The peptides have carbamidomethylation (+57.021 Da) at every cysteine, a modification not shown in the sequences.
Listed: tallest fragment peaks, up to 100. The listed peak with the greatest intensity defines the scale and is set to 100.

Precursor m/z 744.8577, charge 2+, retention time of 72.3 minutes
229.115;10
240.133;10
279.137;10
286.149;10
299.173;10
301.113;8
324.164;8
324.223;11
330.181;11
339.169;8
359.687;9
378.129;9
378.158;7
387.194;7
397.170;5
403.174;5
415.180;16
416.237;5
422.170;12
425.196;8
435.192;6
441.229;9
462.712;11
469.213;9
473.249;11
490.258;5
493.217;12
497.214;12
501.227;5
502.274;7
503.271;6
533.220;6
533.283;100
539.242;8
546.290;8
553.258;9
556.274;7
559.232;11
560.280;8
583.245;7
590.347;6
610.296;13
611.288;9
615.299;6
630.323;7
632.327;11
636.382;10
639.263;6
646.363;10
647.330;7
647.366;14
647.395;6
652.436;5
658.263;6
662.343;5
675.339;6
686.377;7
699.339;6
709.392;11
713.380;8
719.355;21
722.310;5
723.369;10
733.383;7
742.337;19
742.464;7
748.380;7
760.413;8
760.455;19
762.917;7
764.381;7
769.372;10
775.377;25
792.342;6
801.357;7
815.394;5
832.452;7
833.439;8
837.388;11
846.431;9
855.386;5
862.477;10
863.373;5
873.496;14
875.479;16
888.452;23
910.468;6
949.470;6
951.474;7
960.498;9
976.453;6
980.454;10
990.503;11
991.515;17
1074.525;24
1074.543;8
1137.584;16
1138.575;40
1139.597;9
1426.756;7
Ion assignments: 229.115 = b2, 359.687 = y7^2+, 397.170 = b4-H2O, 415.180 = b4, 473.249 = y4, 560.280 = y5, 583.245 = b5-H2O, 775.377 = y8, 888.452 = y9, 1074.543 = y10
Likeliest peptide: DLGEWIGASSHGLF [probable]
Molecular formula: C68H97N17O21
Calculated mass: 1487.7045 Da
Mass error: -2.4 ppm
Matched intensity: 12%
Backbone bonds with an ion: 7 of 13
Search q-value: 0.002
Precursor neutral mass: 1487.701 Da

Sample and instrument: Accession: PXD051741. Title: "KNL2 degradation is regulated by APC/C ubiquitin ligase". Source organism: Arabidopsis thaliana. Conditions of this sample: extract: IgG bead affinity purification, in-gel tryptic digest. Enzymatic digestion was performed using trypsin. The instrument was maXis.